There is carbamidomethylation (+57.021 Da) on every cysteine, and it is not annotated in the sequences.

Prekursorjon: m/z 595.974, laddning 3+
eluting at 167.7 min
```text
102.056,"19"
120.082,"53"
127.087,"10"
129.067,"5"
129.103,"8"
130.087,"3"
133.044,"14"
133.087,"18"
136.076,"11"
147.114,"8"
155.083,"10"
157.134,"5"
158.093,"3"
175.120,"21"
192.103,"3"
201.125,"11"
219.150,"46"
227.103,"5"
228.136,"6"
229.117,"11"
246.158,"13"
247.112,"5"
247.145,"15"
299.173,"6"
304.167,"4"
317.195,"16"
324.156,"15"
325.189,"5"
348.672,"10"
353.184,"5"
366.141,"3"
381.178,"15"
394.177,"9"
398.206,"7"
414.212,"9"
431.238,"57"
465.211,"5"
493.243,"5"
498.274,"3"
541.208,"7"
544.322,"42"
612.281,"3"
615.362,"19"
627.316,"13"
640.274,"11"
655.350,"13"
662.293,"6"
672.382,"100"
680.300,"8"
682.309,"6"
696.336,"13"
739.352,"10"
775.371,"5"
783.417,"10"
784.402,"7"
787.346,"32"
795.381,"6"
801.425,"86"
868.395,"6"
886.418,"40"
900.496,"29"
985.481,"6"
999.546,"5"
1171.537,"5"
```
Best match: FVGPPECVVEGALNAAR
Confidence: secure
Modifications: only the fixed ones; Molecular formula: C78H124N22O24S; Calculated monoisotopic mass: 1784.8880 Da; Taxon: Homo sapiens; Measured neutral mass: 1784.900 Da; Residues whose order the peaks leave open: F1-V2
Peak labels:
| m/z | ion |
|---|---|
| 102.06 | imm(E) |
| 120.08 | imm(F) |
| 127.09 | int(GP-CO) |
| 129.07 | int(GA) |
| 133.04 | imm(C(cam)) |
| 155.08 | int(GP) |
| 158.09 | y1-NH3 |
| 175.12 | y1 |
| 201.13 | int(VE-CO) |
| 219.15 | a2 |
| 227.10 | int(PE) |
| 228.14 | int(LN) |
| 229.12 | int(VE) |
| 246.16 | y2 |
| 247.15 | b2 |
| 299.17 | int(ALN) |
| 304.17 | b3 |
| 317.20 | y3 |
| 324.16 | int(PPE) |
| 381.18 | int(GPPE) |
| 414.21 | y4-NH3 |
| 431.24 | y4 |
| 498.27 | b5 |
| 544.32 | y5 |
| 615.36 | y6 |
| 627.32 | b6 |
| 655.35 | y7-NH3 |
| 672.38 | y7 |
| 783.42 | y8-H2O |
| 784.40 | y8-NH3 |
| 787.35 | b7 |
| 801.43 | y8 |
| 886.42 | b8 |
| 900.50 | y9 |
| 985.48 | b9 |
| 1171.54 | b11 |

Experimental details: Biological source: Homo sapiens. The sample: method: Q Exactive, LC-MS/MS. Note that fragmentation was by HCD.